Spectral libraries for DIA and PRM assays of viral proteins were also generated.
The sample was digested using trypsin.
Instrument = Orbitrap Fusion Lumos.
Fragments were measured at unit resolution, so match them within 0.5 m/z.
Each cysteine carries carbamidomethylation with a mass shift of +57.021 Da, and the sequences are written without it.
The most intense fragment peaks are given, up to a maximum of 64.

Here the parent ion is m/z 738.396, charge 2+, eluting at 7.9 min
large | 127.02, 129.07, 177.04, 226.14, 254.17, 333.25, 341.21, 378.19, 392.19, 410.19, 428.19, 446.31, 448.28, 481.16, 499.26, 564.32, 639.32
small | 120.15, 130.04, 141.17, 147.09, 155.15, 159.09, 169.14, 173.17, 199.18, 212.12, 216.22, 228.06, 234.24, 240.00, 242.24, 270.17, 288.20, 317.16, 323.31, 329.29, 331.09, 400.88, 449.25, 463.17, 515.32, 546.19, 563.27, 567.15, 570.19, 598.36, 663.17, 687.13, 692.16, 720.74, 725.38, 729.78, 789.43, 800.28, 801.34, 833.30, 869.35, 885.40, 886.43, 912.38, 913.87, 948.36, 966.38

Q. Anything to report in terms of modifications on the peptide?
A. None.

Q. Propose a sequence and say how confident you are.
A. GASLTWAPKDKSSK (98%)

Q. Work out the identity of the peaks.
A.
129.07 b(2)
564.32 y(5)
147.09 y(1)
159.09 Imm-W
216.22 b(3) or y(2)-H2O
912.38 b(9)
234.24 y(2)
329.29 b(4)
789.43 y(7)
598.36 b(6)-H2O